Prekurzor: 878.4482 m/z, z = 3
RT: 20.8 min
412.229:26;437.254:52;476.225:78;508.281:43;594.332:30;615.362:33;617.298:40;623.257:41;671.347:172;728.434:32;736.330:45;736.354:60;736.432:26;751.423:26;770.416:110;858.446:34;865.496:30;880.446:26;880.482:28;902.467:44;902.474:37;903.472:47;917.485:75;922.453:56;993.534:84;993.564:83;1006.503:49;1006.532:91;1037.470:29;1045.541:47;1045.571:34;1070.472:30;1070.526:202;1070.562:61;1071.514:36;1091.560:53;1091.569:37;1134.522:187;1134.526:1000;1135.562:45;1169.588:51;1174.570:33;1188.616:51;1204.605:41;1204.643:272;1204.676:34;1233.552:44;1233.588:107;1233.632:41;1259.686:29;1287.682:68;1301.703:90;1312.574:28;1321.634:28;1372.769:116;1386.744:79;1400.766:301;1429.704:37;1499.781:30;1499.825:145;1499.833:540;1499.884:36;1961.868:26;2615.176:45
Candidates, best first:
1. IPLYQIHQPNPVVPDSVIM(+15.99)PGM(+15.99)R, 0.90
Formula: C118H189N31O33S2 | Calculated mass: 2632.3506 Da | Error: -10.5 ppm | Bonds covered: 13 of 22
What each peak is:
412.229:26 "y4-CH4SO";437.254:52 "?";476.225:78 "y4";508.281:43 "PVVPD internal";594.332:30 "b10-NH3^2";615.362:33 "b5";617.298:40 "y11^2";623.257:41 "y5";671.347:172 "?";728.434:32 "b6";736.330:45 "?";736.354:60 "y6";736.432:26 "?";751.423:26 "?";770.416:110 "?";858.446:34 "y8-CH4SO";865.496:30 "b7";880.446:26 "?";880.482:28 "?";902.467:44 "?";902.474:37 "?";903.472:47 "?";917.485:75 "?";922.453:56 "y8";993.534:84 "?";993.564:83 "b8";1006.503:49 "?";1006.532:91 "?";1037.470:29 "y9";1045.541:47 "?";1045.571:34 "?";1070.472:30 "?";1070.526:202 "y10-CH4SO";1070.562:61 "b19-H2O^2";1071.514:36 "y10-CH4SO isotope";1091.560:53 "?";1091.569:37 "?";1134.522:187 "?";1134.526:1000 "y10";1135.562:45 "?";1169.588:51 "y11-CH4SO";1174.570:33 "?";1188.616:51 "?";1204.605:41 "?";1204.643:272 "b10";1204.676:34 "?";1233.552:44 "?";1233.588:107 "y11";1233.632:41 "?";1259.686:29 "?";1287.682:68 "?";1301.703:90 "b11";1312.574:28 "?";1321.634:28 "?";1372.769:116 "a12";1386.744:79 "?";1400.766:301 "b12";1429.704:37 "y13";1499.781:30 "?";1499.825:145 "?";1499.833:540 "b13";1499.884:36 "?";1961.868:26 "?";2615.176:45 "?"

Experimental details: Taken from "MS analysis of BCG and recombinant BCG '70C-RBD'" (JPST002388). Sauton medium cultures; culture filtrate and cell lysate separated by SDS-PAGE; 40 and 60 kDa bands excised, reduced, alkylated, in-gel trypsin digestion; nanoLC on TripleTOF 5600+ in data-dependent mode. The sample: organism: Mycobacterium bovis BCG; medium: Sauton medium; extract: SDS-PAGE gel band, in-gel trypsin digest. The peptides come from proteins digested with trypsin. Analysis was carried out on TripleTOF 5600.